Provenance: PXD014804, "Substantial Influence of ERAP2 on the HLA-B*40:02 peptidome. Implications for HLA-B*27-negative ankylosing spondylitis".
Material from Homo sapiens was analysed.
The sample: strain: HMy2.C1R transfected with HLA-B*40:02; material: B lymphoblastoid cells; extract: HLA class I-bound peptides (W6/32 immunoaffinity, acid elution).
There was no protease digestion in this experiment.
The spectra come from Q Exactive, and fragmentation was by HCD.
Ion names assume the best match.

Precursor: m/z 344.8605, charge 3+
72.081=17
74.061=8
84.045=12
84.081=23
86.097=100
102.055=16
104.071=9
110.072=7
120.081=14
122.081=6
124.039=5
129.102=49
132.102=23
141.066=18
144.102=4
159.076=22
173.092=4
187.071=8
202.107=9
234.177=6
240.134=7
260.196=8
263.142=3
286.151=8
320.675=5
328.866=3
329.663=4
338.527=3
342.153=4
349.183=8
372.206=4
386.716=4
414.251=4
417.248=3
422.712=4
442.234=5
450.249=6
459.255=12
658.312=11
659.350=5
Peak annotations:
  132.102 y1 +L
  286.151 b2 +RE
  414.251 b3 +K
  263.142 b4-H2O++
  442.234 b8-H2O++
  72.081 imm(V)
  74.061 imm(T)
  84.045 imm(E-H2O)
  84.081 imm(K-NH3)
  86.097 imm(L/I)
  102.055 imm(E)
Possible sequences:
  REKEVSATL, probability 0.75